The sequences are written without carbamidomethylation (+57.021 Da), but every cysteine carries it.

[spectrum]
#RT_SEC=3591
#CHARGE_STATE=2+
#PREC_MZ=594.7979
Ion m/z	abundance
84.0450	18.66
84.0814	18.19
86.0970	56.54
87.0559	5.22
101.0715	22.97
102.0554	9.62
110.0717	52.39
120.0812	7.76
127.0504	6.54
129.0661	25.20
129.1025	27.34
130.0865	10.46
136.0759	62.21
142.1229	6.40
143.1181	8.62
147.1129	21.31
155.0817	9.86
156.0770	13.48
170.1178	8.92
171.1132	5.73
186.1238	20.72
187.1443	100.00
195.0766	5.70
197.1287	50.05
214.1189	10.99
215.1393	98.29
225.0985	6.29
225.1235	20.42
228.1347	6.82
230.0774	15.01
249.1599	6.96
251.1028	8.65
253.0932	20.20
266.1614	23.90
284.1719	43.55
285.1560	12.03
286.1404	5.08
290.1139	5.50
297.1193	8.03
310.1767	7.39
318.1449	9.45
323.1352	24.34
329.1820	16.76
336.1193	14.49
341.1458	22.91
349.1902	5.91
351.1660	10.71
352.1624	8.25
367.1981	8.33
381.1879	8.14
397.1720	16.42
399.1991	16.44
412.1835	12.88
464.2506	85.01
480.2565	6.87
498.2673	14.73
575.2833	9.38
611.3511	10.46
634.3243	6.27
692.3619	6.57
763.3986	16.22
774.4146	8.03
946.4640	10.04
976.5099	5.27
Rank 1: EIGDYLVDHK 0.99
Mods: none; Chemical formula: C53H81N13O18; Matched intensity: 47%; Taxon: Staphylococcus aureus; Stretches of unproven order: E1-I2, G3-D4
Labelled peaks: E-H2O immonium = 84.0450; K-NH3 immonium = 84.0814; L/I immonium = 86.0970; a1 = 102.0554; H immonium = 110.0717; y1-H2O = 129.1025; y1-NH3 = 130.0865; Y immonium = 136.0759; y1 = 147.1129; a2 = 215.1393; b2-H2O = 225.1235; y2-H2O = 266.1614; y2 = 284.1719; int IGD = 286.1404; int GDY = 336.1193; int VDH = 352.1624; y3-H2O = 381.1879; b4-H2O = 397.1720; y3 = 399.1991; y4-H2O = 480.2565; y4 = 498.2673; y5 = 611.3511; y6 = 774.4146; y8 = 946.4640

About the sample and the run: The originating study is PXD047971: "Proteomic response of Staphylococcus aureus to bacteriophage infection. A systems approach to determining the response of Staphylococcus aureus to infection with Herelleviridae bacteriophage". organism=Staphylococcus aureus. Sample details: strain: SA191REV (sequence type 239); material: cells; medium: LB. Proteins were proteolysed with trypsin. Data were collected on Q Exactive HF.